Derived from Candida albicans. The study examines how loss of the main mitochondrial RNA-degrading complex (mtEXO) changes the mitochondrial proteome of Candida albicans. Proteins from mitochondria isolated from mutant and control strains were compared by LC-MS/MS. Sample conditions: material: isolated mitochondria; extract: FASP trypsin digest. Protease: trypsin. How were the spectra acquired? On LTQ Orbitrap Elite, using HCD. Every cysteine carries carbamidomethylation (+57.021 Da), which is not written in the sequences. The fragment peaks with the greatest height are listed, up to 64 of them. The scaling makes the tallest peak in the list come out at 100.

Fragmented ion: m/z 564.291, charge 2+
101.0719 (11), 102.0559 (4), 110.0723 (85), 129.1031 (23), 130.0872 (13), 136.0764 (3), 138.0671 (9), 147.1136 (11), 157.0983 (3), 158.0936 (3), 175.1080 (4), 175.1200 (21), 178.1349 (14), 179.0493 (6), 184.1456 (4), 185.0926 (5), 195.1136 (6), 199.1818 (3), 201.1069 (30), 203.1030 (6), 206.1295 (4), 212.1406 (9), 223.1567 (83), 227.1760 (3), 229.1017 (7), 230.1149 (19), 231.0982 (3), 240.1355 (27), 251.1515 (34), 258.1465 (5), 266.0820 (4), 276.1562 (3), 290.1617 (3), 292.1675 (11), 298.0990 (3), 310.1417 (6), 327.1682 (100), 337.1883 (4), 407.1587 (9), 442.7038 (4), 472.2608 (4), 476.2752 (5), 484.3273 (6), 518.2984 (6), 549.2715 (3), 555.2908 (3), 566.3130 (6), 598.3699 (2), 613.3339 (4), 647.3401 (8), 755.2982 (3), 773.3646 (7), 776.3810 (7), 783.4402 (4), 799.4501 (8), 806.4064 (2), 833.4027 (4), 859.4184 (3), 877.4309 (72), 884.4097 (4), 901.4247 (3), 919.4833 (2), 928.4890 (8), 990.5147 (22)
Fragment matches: 175.1200 = y1 +R | 518.2984 = y4 +TLE | 647.3401 = y5 +E | 776.3810 = y6 +E | 877.4309 = y7 +T | 990.5147 = y8 +I | 251.1515 = b2 +HI | 158.0936 = y1-NH3 | 859.4184 = y7-H2O | 806.4064 = b7-H2O | 223.1567 = a2 | 555.2908 = parent-H2O²⁺ | 203.1030 = internal-TE-CO | 231.0982 = internal-TE | 102.0559 = immonium E | 110.0723 = immonium H
Match: HITEETLER - 99%
Calculated monoisotopic mass: 1126.5619 Da
Bonds covered: 6 of 8
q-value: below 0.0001
Species: Candida albicans